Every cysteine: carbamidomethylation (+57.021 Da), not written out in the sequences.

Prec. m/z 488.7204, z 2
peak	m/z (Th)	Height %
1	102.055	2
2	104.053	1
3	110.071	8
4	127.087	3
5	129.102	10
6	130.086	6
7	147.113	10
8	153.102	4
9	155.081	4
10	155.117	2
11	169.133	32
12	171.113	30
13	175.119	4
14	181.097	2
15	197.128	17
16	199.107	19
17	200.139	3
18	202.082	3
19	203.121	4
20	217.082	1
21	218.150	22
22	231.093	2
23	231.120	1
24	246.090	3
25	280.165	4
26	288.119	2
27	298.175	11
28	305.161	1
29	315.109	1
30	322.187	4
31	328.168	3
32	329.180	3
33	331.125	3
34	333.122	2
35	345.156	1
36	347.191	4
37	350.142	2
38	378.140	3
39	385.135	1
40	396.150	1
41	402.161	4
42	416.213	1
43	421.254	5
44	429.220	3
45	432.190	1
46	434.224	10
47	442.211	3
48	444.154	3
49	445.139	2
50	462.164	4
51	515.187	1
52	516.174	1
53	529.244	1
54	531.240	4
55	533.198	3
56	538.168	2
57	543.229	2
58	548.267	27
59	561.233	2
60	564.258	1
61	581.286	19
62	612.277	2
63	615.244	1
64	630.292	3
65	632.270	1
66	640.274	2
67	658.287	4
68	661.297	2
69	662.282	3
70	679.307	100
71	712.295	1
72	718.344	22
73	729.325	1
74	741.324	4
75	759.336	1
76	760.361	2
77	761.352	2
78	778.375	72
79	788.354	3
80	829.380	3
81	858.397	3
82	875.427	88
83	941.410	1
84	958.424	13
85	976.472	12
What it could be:
1. EEHCVFR (prob. 90%)
Chemical formula: C41H61N13O13S; Precursor error: +3.1 ppm; Bonds covered: 5 of 6; Order taken from the database: none
Assignments: 718.344 -> y5; 581.286 -> y4; 110.071 -> H immonium; 421.254 -> y3; 322.187 -> y2; 175.119 -> y1; 378.140 -> b3-H2O; 829.380 -> y6-H2O; 538.168 -> b4-H2O; 102.055 -> a1; 305.161 -> y2-NH3; 564.258 -> y4-NH3; 396.150 -> b3

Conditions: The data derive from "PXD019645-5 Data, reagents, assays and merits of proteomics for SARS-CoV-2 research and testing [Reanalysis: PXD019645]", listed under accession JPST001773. The peptides result from digestion with trypsin. These spectra were measured on Orbitrap Fusion Lumos.